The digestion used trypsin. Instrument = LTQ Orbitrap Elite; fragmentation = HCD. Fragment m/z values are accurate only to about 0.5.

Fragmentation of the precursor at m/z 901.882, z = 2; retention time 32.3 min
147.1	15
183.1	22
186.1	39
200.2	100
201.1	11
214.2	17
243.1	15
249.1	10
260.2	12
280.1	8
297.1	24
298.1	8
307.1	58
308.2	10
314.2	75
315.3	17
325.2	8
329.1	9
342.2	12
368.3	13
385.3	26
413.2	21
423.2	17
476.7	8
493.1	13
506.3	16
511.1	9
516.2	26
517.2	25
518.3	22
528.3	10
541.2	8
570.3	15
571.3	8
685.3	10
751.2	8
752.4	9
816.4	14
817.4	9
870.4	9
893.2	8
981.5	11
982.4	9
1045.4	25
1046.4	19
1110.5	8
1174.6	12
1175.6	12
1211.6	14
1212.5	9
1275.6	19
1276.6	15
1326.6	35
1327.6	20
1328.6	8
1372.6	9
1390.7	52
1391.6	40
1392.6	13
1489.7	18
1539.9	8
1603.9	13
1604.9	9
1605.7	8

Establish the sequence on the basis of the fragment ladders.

The precursor m/z of 901.882 at charge 2+ translates to a neutral mass of 1801.749 Da.

y ladder as read from the C-terminus, with water plus a proton (19.018) as the base:
y1 147.1: +128.1 = K/Q
y2 260.2: +113.1 = L/I
y3 423.2: +163.0 = Y
y4 570.3: +147.1 = a mass that would fit F, or M(+15.99)
y5 685.3: +115.0 = D
y6 816.4: +131.1 = M
y8 1045.4: +229.0 = a mass that would fit D + N, or K/Q + T
y9 1174.6: +129.2 = E
y10 1275.6: +101.0 = T
y11 1390.7: +115.1 = D
y12 1489.7: +99.0 = V
Difference between MH+ and the last y ion: 313.1 = an unassigned stretch

Take a proton (1.007) as the start and read the b series from the N-terminus:
b2 200.2: +199.2 = a mass that would fit A + K/Q
b3 314.2: +114.0 = N
b4 413.2: +99.0 = V
b5 528.3: +115.1 = D

Combined: [199.2 Da]NVDTE[229.0 Da]MD[147.1 Da]YL(K/Q). These steps give only the mass of each gap. Each L may be isoleucine.

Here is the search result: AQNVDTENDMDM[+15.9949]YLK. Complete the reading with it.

The gap of 199.2 is AQ, calculated 199.096.
The gap of 229.0 is ND, calculated 229.070.
The gap of 147.1 is M[+15.9949], calculated 147.035.
Calculated mass 1801.750 Da; observed 1801.749 Da.

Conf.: 98%
Peak assignments: 147.1 y1+, 183.1 b2-NH3+, 200.2 b2+, 243.1 y2-NH3+, 260.2 y2+, 297.1 b3-NH3+, 314.2 b3+, 385.3 a4+, 413.2 b4+, 423.2 y3+, 528.3 b5+, 570.3 y4+, 571.3 y4+ 13C, 685.3 y5+, 816.4 y6+, 817.4 y6+ 13C, 1045.4 y8+, 1046.4 y8+ 13C, 1174.6 y9+, 1275.6 y10+, 1276.6 y10+ 13C, 1390.7 y11+, 1391.6 y11+ 13C, 1489.7 y12+